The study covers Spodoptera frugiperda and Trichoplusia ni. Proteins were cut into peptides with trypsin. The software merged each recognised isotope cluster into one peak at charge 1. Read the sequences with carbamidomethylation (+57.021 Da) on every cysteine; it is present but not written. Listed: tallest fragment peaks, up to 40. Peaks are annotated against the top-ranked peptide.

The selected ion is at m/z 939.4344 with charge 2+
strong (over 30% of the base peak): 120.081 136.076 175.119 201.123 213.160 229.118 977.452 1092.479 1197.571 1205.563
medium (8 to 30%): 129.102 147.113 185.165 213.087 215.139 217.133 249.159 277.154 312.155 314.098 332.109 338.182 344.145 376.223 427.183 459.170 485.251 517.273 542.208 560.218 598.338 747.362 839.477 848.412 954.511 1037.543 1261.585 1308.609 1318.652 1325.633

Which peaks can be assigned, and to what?
175.12 [y1], 201.12 [a2], 215.14 [internal-TI], 229.12 [b2], 314.10 [internal-DDT-H2O], 332.11 [internal-DDT], 344.15 [b3], 459.17 [b4], 517.27 [y4], 542.21 [b5-H2O], 560.22 [b5], 747.36 [y6], 848.41 [y7], 977.45 [y8], 1092.48 [y9], 1205.56 [y10], 1318.65 [y11]

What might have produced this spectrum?
DLDDTILDETTENLDR (confidence 99%)

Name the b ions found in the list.
b2, b3, b4 and b5.